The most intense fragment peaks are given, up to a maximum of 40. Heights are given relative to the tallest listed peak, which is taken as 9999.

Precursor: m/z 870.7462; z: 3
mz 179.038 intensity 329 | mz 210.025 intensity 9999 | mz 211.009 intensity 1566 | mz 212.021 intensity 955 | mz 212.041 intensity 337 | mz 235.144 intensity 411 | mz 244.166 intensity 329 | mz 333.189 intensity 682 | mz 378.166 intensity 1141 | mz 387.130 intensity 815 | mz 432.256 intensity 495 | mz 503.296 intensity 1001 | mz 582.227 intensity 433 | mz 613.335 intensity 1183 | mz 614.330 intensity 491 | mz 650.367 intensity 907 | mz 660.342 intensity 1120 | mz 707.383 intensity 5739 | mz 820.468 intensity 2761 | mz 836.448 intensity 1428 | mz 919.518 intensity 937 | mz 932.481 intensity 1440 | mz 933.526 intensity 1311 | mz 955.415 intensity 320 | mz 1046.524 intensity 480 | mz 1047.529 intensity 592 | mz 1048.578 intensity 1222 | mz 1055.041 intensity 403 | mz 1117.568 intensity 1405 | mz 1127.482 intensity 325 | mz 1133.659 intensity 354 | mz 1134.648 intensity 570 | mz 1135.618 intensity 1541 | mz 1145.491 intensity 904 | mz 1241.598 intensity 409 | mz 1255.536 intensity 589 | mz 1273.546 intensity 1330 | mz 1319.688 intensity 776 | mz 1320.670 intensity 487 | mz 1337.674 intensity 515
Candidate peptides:
#1 EGYTIHGNTGDQW(ox)SDLLGFAVASR | 0.40
Measured neutral mass: 2609.217 Da
Assignments: 707.383: y(7); 820.468: y(8); 1135.618: y(11); 1273.546: b(12); 1048.578: y(10); 660.342: y(12)-H2O++; 503.296: y(5); 650.367: y(6); 1145.491: b(11); 1319.688: y(12)-H2O; 333.189: y(3); 1255.536: b(12)-H2O; 1337.674: y(12); 432.256: y(4); 1320.670: y(12)-NH3; 1127.482: b(11)-H2O; 955.415: b(9)-H2O

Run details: Material from Arabidopsis thaliana was analysed. The sample: strain: Col-0; material: seedlings; time: 2 weeks old. Protease used: trypsin. The instrument was Q Exactive, and the fragmentation method was HCD.